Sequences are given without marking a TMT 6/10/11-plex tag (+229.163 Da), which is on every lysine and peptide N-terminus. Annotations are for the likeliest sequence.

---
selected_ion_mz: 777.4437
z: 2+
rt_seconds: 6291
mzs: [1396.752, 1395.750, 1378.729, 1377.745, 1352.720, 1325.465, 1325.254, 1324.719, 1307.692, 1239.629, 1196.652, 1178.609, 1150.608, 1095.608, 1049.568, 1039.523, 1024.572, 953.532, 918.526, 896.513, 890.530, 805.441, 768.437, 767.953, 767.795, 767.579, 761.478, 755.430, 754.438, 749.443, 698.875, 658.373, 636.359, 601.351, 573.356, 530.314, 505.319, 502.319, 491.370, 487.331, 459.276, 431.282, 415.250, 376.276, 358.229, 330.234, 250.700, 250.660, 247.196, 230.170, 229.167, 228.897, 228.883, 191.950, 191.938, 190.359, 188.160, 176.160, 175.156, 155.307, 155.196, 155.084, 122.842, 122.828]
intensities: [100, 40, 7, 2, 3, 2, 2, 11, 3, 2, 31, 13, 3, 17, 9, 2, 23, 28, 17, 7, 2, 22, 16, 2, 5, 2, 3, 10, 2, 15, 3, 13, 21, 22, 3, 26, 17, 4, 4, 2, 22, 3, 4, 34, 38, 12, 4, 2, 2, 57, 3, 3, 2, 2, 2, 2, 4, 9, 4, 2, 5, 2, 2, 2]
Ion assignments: whole tag = 230.170, a1 = 330.234, b1 = 358.229, y1 = 376.276, a2 = 431.282, b2 = 459.276, a3 = 502.319, y2 = 505.319, b3 = 530.314, a4 = 573.356, b4 = 601.351, y3 = 636.359, b5 = 658.373, y4 = 749.443, precursor-H2O++ = 768.437, b6 = 805.441, a7 = 890.530, y5 = 896.513, b7 = 918.526, y6 = 953.532, y7 = 1024.572, b8 = 1049.568, y8 = 1095.608, a9 = 1150.608, b9 = 1178.609, y9 = 1196.652
Leading candidate: QTAAGFLMEK
ID confidence: secure
Runners-up: none in contention
Chemical formula: C64[13C]8H118N14[15N]2O19S | Monoisotopic mass: 1552.8689 Da | Precursor error: +2.5 ppm | Matched intensity: 64% | From protein: Phosphoglycerate kinase (pgk, A0A0E3D3P6) | Protein positions: 170-179 | Protein's organism: Lacticaseibacillus rhamnosus | Order taken from the database: none

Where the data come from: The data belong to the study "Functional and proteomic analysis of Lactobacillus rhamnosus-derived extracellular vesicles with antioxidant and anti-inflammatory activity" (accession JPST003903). Species of origin: Lacticaseibacillus rhamnosus. The sample: strain: BS-Pro-8 (KCTC 15876BP); material: bacterial vesicles (extracellular vesicles and cell-derived vesicles, pooled); method: TMT 6-plex, nano-LC C18, Orbitrap Exploris 480; tmt channels: extracellular vesicles and cell-derived vesicles. Proteolytic enzyme: trypsin. MS/MS fragmentation: HCD.